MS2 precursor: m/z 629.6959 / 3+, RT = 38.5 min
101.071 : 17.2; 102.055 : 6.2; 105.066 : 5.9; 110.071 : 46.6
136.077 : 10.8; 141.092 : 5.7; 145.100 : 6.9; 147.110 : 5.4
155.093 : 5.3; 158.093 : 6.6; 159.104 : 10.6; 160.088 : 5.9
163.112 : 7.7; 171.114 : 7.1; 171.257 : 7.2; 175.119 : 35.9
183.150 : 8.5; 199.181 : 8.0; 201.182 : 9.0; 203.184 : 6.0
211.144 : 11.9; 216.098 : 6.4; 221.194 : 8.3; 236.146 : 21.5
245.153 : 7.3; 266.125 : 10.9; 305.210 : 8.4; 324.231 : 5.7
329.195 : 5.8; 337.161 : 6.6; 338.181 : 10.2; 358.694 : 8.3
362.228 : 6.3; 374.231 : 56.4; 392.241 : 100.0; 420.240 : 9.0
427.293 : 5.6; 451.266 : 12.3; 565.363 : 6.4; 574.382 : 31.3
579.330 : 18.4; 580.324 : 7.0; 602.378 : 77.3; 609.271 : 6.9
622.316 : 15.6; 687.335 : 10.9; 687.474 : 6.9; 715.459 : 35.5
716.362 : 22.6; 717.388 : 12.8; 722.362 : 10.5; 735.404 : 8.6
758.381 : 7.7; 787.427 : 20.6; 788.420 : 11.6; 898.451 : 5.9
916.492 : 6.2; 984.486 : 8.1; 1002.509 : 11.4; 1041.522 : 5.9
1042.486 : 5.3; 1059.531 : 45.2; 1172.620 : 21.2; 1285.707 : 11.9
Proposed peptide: (itraq8)-SPILLGSQAHQIYR
Confidence: high, 99%
Modifications: an iTRAQ 8-plex tag on the N-terminus; Molecular formula: C78[13C]7H139N24[15N]O23; Backbone bonds with an ion: 11 of 13; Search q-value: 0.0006; From protein: 3-hydroxyisobutyrate dehydrogenase, mitochondrial (HIBADH, A0A452E7X5); Protein positions: 298-311; Organism: Capra hircus; Measured neutral mass: 1886.066 Da
Peak annotations: 175.12 [y1+ +R]; 338.18 [y2+ +Y]; 451.27 [y3+ +I]; 579.33 [y4+ +Q]; 358.69 [y5++ +H]; 787.43 [y6+ +A]; 1002.51 [y8+ +SQ]; 1059.53 [y9+ +G]; 1172.62 [y10+ +L]; 1285.71 [y11+ +L]; 392.24 [b1+ +(itraq8)-S]; 602.38 [b3+ +PI]; 715.46 [b4+ +L]; 158.09 [y1-NH3+]; 898.45 [y7-NH3+]; 984.49 [y8-H2O+]; 1041.52 [y9-H2O+]; 1042.49 [y9-NH3+]; 574.38 [a3+]; 687.47 [a4+]; 171.11 [int LG]; 183.15 [int PI-CO]; 211.14 [int PI]; 216.10 [int SQ]; 266.13 [int HQ]; 337.16 [int QAH]; 101.07 [Imm-Q]; 110.07 [Imm-H]; 136.08 [Imm-Y]; 305.21 [tag ion]

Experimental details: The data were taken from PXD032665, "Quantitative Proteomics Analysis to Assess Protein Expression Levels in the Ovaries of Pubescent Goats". The specimen is from Capra hircus. The sample: strain: Anhui white goat; material: ovary; itraq mix: prepubertal and pubertal ovaries. Digestion was done with trypsin. For these measurements the instrument was Q Exactive HF.